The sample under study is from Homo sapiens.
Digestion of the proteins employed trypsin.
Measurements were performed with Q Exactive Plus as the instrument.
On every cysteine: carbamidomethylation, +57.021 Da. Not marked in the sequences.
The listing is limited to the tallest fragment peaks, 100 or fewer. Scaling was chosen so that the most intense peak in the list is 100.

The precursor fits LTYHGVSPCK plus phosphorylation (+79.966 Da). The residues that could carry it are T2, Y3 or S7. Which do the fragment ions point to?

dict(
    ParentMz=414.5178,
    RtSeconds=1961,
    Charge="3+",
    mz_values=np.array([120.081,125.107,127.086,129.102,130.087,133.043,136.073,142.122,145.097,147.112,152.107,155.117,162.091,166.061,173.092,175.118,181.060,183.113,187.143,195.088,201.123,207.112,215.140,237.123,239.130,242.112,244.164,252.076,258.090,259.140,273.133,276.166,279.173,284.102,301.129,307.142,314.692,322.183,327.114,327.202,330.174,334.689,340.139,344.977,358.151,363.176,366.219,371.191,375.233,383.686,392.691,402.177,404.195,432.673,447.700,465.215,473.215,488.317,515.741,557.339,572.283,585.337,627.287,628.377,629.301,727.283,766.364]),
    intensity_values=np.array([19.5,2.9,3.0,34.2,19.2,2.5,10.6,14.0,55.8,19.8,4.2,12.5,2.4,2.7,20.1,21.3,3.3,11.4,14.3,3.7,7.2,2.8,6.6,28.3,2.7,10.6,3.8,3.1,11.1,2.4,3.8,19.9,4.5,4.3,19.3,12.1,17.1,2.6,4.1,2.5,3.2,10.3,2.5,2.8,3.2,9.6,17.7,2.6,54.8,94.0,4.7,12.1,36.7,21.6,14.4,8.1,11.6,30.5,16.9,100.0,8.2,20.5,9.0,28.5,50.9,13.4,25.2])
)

A modification at S7 accounts for y7++ at 432.673 and y6 at 727.283, whereas one at Y3 does not. The ion evidence from b2 at 215.140, y7++ at 432.673 and y6 at 727.283 matches a modified S7 and not a modification on T2. The modified site is S7, giving LTYHGVS[+79.9663]PCK.

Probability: 99%
Annotated peaks:
383.686 y7-H3PO4++
629.301 y6-H3PO4
404.195 y3
129.102 y1-H2O
766.364 y7-H3PO4
432.673 y7++
147.112 y1
130.087 y1-NH3
515.741 y9-H3PO4++
187.143 a2
727.283 y6
402.177 int. TYH
307.142 y2
473.215 y4-H3PO4
136.073 immonium Y
572.283 b5
465.215 y8-H3PO4++
215.140 b2
358.151 int. YHG
133.043 immonium C(cam)